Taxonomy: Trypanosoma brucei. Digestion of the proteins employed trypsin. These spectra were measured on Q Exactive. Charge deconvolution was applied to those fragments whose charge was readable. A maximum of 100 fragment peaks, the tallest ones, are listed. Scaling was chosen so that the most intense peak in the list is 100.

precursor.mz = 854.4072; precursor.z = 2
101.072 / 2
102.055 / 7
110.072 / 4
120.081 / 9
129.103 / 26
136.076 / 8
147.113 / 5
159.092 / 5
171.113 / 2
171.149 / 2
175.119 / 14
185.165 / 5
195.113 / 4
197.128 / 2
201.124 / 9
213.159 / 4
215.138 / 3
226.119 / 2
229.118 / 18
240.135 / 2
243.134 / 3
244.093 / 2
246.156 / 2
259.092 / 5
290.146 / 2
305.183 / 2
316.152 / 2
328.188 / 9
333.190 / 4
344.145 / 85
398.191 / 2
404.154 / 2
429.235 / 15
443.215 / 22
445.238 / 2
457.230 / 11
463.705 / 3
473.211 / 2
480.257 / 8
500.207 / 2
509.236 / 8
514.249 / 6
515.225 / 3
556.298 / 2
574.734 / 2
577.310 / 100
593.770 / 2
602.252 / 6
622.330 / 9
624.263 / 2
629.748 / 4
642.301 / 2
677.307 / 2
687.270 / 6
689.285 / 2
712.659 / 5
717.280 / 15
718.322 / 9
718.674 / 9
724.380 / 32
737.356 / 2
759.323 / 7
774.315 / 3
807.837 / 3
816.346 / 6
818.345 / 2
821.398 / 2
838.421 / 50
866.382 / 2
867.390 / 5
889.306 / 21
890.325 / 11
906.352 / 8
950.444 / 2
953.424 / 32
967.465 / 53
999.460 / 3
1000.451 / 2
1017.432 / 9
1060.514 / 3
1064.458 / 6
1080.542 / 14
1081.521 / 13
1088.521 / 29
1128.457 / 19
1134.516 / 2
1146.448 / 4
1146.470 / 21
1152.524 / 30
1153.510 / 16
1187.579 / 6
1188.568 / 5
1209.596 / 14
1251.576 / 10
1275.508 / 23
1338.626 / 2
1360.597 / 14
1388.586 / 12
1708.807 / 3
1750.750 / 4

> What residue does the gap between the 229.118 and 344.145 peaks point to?
The gap is 115.027, which matches aspartate (D), residue mass 115.027.

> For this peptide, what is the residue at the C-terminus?
Lysine, K.

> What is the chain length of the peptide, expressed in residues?
It contains 16 residues.

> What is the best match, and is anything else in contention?
IDDLVAQSEDLGM[+15.9949]ASK [firm]

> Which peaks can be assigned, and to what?
147.113 is y(1) +K, 305.183 is y(3) +AS, 509.236 is y(5) +GM[+15.9949], 622.330 is y(6) +L, 737.356 is y(7) +D, 866.382 is y(8) +E, 953.424 is y(9) +S, 1152.524 is y(11) +AQ, 1251.576 is y(12) +V, 229.118 is b(2) +ID, 344.145 is b(3) +D, 457.230 is b(4) +L, 556.298 is b(5) +V, 129.103 is y(1)-H2O, 445.238 is y(5)-CH4SO, 1064.458 is y(10)-NH3, 1088.521 is y(11)-CH4SO, 1134.516 is y(11)-H2O, 201.124 is a(2), 316.152 is a(3), 429.235 is a(4), 328.188 is int(DLV), 443.215 is int(DDLV), 101.072 is immonium Q, 102.055 is immonium E